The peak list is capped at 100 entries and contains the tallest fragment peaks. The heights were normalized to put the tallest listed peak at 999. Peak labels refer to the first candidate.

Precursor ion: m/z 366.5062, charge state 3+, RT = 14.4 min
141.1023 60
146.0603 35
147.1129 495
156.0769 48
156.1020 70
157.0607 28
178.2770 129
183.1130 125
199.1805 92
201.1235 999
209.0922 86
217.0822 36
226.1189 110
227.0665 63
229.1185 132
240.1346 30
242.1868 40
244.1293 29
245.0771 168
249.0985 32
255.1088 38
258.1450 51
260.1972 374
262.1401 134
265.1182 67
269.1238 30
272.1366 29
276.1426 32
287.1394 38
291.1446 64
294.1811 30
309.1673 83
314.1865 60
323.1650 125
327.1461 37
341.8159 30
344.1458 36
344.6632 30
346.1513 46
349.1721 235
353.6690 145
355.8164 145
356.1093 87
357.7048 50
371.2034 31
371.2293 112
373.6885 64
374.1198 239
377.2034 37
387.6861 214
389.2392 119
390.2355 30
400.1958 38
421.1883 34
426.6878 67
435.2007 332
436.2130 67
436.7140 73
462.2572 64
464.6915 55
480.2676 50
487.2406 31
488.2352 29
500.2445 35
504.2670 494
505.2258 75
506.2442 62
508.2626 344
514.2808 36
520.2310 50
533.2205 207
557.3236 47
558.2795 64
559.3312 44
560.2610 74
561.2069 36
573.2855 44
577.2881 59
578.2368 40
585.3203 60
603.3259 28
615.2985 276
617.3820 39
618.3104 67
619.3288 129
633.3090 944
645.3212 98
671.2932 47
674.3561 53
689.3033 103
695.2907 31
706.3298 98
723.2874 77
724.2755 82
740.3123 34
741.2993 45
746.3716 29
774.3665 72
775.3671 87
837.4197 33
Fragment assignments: y1 +K at 147.1129 | y3 +C(cam)N at 421.1883 | y4 +R at 577.2881 | y5 +E at 706.3298 | y5++ at 353.6690 | y6++ +Y at 435.2007 | b2 +DL at 229.1185 | y2-NH3 at 244.1293 | y4-NH3 at 560.2610 | y5-NH3 at 689.3033 | y5-H2O++ at 344.6632 | y6-NH3++ at 426.6878 | a2 at 201.1235
Assignment: DLYERC(cam)NK (firm)
Modifications: carbamidomethylation on C6
Formula: C45H72N14O16S
Calculated mass: 1096.4971 Da
Error: -0.3 ppm
Matched intensity: 24%
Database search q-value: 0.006
Observed mass: 1096.497 Da
Order not fixed by the main ion series: D1-L2, C6-N7
Probably mixed in: DRVHHEPQLSDK [z=4] - y2 at 262.1401 | b2 at 272.1366 | y3 at 349.1721 | b3 at 371.2034 | y4 at 462.2572 | b4 at 508.2626 | b5 at 645.3212 | b6 at 774.3665

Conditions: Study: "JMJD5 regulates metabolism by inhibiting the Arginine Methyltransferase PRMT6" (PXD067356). Organisms in this study: Homo sapiens and Mus musculus. The proteins underwent trypsin digestion. MS/MS on Orbitrap Fusion Lumos, fragmentation by HCD.